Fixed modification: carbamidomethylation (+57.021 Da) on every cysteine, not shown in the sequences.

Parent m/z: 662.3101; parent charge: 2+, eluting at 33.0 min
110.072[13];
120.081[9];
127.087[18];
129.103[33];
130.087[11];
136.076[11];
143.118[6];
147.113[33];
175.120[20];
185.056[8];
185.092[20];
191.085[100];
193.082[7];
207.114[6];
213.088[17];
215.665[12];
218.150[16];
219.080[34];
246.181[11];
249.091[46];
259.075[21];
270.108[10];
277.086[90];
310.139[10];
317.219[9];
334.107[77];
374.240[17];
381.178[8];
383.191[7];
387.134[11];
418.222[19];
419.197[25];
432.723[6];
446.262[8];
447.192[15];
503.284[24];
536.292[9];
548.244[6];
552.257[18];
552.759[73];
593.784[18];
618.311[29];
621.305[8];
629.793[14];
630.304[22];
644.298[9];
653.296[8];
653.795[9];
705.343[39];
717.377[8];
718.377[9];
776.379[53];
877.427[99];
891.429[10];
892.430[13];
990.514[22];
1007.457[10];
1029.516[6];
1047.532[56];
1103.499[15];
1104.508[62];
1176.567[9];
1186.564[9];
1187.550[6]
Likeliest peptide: M[Oxidation]EGLTASDEGAVK, probability 99%
Elemental formula: C53H90N14O23S
Theoretical neutral mass: 1322.6024 Da
Precursor error: +2.5 ppm
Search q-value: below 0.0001
Protein: Uncharacterized protein (Esi_0082_0080, D8LTE0)
Position in protein: 196-208
Neutral mass: 1322.606 Da
Stretches of unproven order: none
Explained peaks: {"y1-H2O": 129.103, "y1-NH3": 130.087, "y1": 147.113, "b2-CH4SO": 213.088, "y2": 246.181, "a2": 249.091, "b2-H2O": 259.075, "b3-CH4SO": 270.108, "b2": 277.086, "y3": 317.219, "b3": 334.107, "y4": 374.240, "b4-CH4SO": 383.191, "a4": 419.197, "b4": 447.192, "y5": 503.284, "b5": 548.244, "y6": 618.311, "precursor-NH3++": 653.795, "y7": 705.343, "y8": 776.379, "y9": 877.427, "y10": 990.514, "y11-H2O": 1029.516, "y11": 1047.532, "y12": 1176.567}

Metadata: The analysed material came from Ectocarpus siliculosus. The sample: strain: Ec32; material: histones from isolated nuclei; extract: acid-extracted histones, SDS-PAGE gel band, protease digest. Peptides were produced with trypsin as the protease. Fragmentation: HCD; instrument: Q Exactive HF-X.